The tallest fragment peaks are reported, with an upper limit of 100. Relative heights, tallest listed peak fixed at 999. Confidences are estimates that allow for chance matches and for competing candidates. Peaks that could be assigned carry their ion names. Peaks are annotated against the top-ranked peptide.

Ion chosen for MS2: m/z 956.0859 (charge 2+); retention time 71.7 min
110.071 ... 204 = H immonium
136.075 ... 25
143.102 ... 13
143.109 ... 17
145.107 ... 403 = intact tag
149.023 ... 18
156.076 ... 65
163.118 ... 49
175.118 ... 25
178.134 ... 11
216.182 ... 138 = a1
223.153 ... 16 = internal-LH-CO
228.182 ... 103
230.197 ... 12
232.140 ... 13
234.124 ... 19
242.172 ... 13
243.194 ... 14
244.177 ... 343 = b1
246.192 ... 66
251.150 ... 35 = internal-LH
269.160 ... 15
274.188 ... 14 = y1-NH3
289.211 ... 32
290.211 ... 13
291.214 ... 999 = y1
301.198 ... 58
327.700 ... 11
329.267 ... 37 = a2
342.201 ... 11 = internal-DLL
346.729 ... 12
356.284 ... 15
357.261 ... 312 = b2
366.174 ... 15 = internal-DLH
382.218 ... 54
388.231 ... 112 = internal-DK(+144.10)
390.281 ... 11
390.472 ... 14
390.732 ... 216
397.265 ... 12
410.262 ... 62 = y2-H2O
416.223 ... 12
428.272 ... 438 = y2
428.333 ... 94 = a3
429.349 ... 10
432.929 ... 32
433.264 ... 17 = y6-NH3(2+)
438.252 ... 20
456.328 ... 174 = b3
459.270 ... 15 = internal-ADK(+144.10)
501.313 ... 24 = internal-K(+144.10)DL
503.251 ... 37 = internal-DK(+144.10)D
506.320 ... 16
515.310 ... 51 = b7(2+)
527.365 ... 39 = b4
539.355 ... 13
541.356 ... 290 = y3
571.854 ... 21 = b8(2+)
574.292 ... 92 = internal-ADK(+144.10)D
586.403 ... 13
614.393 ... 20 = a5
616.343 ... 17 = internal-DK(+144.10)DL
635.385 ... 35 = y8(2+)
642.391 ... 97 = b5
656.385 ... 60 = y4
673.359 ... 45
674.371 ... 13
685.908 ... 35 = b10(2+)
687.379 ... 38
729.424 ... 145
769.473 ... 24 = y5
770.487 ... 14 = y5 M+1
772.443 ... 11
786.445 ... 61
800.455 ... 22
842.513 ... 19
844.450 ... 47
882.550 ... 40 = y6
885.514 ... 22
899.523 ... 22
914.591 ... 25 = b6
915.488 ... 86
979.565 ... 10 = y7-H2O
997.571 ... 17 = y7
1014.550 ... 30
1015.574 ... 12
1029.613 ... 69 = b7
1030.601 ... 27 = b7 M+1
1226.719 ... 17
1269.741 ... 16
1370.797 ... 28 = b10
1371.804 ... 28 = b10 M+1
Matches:
- (+144.10)-VLVADK(+144.10)DLLDLHK(+144.10) (0.99)
Molecular formula: C79[13C]9H151N20[15N]3O23
Precursor mass error: +0.3 ppm
Matched intensity: 73%
Backbone bonds with an ion: 12 of 12
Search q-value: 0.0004
Taxon: Homo sapiens
Measured neutral mass: 1910.157 Da
Stretches of unproven order: none

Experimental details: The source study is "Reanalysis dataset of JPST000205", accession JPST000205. The sample material stems from Homo sapiens. Sample details: strain: HCT116; material: cells; health: colorectal cancer; itraq mix: metastatic clone (116, 117) vs non-metastatic parent clone (114, 115). For digestion, trypsin was used. Source instrument: LTQ Orbitrap Velos.